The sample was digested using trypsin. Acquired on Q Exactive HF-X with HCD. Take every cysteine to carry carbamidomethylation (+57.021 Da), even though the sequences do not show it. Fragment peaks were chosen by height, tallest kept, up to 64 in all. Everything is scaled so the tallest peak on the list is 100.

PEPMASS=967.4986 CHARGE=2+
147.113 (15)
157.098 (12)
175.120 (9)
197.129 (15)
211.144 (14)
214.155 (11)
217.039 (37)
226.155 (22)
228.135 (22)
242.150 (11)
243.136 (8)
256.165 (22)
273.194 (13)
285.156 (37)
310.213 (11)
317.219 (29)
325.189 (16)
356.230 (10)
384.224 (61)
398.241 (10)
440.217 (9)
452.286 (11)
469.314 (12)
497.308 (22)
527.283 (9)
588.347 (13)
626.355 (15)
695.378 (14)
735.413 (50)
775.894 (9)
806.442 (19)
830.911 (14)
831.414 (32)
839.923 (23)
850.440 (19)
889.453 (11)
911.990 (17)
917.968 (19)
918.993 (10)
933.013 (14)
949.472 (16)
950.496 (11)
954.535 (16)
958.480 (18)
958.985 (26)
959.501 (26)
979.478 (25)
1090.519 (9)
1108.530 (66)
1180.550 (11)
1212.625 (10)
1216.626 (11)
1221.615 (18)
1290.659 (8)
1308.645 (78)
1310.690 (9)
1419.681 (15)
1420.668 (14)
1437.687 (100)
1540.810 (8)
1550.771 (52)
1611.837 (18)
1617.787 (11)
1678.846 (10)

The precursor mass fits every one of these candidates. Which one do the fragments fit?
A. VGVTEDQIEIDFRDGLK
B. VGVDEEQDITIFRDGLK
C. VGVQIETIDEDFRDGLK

(C)

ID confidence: very high, 99%
Annotation:
* 1437.687 = y12
* 1308.645 = y11
* 384.224 = b4
* 1550.771 = y13
* 735.413 = y6
* 285.156 = int GVQ
* 831.414 = y14-NH3²⁺
* 317.219 = y3
* 958.985 = precursor-NH3²⁺
* 979.478 = y8
* 839.923 = y14²⁺
* 228.135 = int VQ
* 256.165 = b3
* 497.308 = b5
* 850.440 = y7
* 917.968 = y16²⁺
* 958.480 = precursor-H2O²⁺
* 626.355 = b6
* 147.113 = y1
* 1419.681 = y12-H2O
* 830.911 = y14-H2O²⁺
* 1420.668 = y12-NH3
* 588.347 = y5
* 469.314 = a5
* 157.098 = b2
* 1617.787 = b14
* 242.150 = int QI
* 214.155 = int QI-CO
* 889.453 = y15²⁺
* 1678.846 = y14
* 356.230 = a4
* 398.241 = int GVQI
* 775.894 = y13²⁺
* 243.136 = int IE